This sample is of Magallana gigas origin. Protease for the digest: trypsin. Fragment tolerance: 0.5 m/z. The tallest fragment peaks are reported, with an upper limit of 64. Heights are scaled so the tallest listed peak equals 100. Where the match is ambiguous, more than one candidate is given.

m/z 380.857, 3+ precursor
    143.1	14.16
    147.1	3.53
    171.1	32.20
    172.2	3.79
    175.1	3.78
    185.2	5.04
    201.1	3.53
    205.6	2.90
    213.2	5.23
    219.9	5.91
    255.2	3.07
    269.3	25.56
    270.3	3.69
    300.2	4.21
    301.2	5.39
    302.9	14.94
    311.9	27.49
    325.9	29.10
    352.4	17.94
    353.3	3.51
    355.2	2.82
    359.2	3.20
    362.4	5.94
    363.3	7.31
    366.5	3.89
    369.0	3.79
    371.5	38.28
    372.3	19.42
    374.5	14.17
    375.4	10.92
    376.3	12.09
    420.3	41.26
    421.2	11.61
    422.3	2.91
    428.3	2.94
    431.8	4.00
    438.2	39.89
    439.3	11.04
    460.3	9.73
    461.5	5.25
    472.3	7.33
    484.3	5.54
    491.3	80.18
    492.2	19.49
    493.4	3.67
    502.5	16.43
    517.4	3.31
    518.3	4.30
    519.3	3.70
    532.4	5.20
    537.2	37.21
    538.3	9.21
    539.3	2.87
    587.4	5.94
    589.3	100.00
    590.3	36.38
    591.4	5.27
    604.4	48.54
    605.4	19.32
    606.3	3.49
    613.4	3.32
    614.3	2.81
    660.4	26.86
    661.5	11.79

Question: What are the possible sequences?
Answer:
1) HYHVLDNSR | 99%

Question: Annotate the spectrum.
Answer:
| m/z | ion |
|---|---|
| 491.3 | y(4) |
| 604.4 | y(5) |
| 438.2 | b(3) |
| 537.2 | b(4) |
| 325.9 | b(5)²⁺ |
| 269.3 | b(4)²⁺ |
| 492.2 | y(4) isotope |
| 605.4 | y(5) isotope |
| 352.4 | y(6)²⁺ |
| 502.5 | y(8)²⁺ |
| 302.9 | y(5)²⁺ |
| 374.5 | b(6)-H2O²⁺ |
| 376.3 | y(3) |
| 439.3 | b(3) isotope |
| 538.3 | b(4) isotope |
| 301.2 | b(2) |
| 175.1 | y(1) |
| 359.2 | y(3)-NH3 |

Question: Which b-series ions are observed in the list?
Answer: b2, b3, b4 and b5.

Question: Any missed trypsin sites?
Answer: Zero missed sites.

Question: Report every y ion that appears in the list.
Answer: y1, y3, y4, y5, y6 and y8.